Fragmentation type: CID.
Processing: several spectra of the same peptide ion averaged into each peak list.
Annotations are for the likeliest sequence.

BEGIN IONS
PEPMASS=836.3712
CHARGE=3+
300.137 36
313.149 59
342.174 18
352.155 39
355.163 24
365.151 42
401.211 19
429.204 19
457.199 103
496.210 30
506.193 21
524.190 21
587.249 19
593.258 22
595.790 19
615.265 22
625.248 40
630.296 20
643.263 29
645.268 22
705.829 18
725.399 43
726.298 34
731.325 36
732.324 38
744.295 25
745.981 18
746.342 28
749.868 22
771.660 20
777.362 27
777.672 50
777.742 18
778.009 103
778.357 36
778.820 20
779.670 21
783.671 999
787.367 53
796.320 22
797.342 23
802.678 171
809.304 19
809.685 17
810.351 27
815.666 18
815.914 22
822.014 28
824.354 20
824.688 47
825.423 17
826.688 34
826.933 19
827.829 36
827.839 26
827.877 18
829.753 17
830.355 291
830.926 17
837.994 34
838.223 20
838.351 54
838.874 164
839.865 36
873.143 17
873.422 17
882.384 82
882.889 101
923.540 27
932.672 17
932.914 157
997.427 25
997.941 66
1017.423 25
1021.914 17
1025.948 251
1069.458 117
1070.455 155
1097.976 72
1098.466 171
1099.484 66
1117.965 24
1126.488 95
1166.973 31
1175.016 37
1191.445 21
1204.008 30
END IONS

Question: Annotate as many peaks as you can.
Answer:
y3 401.211
y12^2 630.296
y16^2 810.351
y17^2 838.874
y18^2 882.384
y19^2 932.914
y20^2 997.427
y21^2 1025.948
y22^2 1069.458
y23^2 1097.976
y24^2 1126.488
y25^2 1175.016
y25^3 783.671
y26^3 802.678
b4 313.149
b6 457.199
b8 643.263
b9 744.295
b12 1017.423
b14 1191.445
b26^2 1166.973
y24-NH3^2 1117.965
b5-H2O 352.155
b7-H2O 496.210
b8-H2O 625.248
b9-H2O 726.298
a6 429.204
a8 615.265
precursor-H2O^3 830.355
y18^2 iso1 882.889
y23^2 iso1 1098.466

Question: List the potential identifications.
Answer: TGPGGSGETSGESSGASGQGSSQRPER [very high, 99%]